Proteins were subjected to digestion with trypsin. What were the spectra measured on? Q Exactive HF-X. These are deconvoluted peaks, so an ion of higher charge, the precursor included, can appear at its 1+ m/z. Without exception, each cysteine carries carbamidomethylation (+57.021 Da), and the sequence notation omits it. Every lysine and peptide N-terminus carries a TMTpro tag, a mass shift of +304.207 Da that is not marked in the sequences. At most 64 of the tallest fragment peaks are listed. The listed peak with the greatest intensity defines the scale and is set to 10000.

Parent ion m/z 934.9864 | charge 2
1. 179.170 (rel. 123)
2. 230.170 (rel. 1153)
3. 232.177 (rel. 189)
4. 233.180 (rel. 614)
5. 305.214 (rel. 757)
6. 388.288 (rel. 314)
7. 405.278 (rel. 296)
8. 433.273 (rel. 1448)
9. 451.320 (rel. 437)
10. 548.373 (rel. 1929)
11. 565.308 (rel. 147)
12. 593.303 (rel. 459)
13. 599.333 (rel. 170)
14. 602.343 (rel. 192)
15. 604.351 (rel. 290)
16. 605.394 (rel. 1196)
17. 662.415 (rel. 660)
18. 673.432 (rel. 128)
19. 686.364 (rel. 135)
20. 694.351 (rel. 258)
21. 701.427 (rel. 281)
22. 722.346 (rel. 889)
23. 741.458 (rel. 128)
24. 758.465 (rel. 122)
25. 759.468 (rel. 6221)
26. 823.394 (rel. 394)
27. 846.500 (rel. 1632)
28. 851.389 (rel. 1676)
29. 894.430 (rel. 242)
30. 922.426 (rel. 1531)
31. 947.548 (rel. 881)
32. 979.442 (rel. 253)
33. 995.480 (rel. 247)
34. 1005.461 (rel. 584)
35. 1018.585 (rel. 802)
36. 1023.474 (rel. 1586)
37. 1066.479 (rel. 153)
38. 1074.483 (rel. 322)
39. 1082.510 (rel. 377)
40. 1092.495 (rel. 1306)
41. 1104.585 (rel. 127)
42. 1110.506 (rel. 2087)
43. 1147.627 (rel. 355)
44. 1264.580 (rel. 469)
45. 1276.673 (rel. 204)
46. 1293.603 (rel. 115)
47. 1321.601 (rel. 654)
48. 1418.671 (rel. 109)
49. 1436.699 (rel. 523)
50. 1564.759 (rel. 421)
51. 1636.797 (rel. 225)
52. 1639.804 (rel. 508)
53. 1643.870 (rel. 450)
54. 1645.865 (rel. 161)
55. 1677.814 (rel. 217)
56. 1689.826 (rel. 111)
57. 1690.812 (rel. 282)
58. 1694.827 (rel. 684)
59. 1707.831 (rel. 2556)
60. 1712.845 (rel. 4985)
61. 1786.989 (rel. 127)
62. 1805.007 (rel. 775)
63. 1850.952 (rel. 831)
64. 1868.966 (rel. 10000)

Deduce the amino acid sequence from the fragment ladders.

Precursor at m/z 934.9864 and 2+, hence neutral mass 1867.958 Da.

Start at 19.018 (water plus a proton) and follow the y series from the C-terminus:
y1 451.320: +432.302 = K(+304.21)
y2 548.373: +97.053 = P
y3 605.394: +57.021 = G
y4 662.415: +57.021 = G
y5 759.468: +97.053 = P
y6 846.500: +87.032 = S
y7 947.548: +101.048 = T
y8 1018.585: +71.037 = A
y9 1147.627: +129.042 = E
y10 1276.673: +129.046 = E
y11 1436.699: +160.026 = C(+57.02)
End of the y ladder to MH+: 432.27 = Q with the terminal +304.21

Stepping through the b ions from the N-terminus, beginning from a proton (1.007):
b1 433.273: +432.266 = Q with the terminal +304.21
b2 593.303: +160.030 = C(+57.02)
b3 722.346: +129.043 = E
b4 851.389: +129.043 = E
b5 922.426: +71.037 = A
b6 1023.474: +101.048 = T
b7 1110.506: +87.032 = S
b9 1264.580: +154.074 = a gap that fits G + P (order open)
b10 1321.601: +57.021 = G
Difference between MH+ less water and the last b ion: 529.35 = a gap that fits K(+304.21) + P (order open)

We match the spectrum to QCEEATSPGGPK, calculated mass 1867.960 Da.

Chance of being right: 99%
Assigned peaks: 305.21 [tag ion], 405.28 [a1], 433.27 [b1], 451.32 [y1], 548.37 [y2], 565.31 [a2], 593.30 [b2], 605.39 [y3], 662.42 [y4], 694.35 [a3], 722.35 [b3], 759.47 [y5], 823.39 [a4], 846.50 [y6], 851.39 [b4], 894.43 [a5], 922.43 [b5], 947.55 [y7], 995.48 [a6], 1005.46 [b6-H2O], 1018.59 [y8], 1023.47 [b6], 1082.51 [a7], 1092.50 [b7-H2O], 1110.51 [b7], 1147.63 [y9], 1264.58 [b9], 1276.67 [y10], 1293.60 [a10], 1321.60 [b10], 1436.70 [y11], 1868.97 [prec]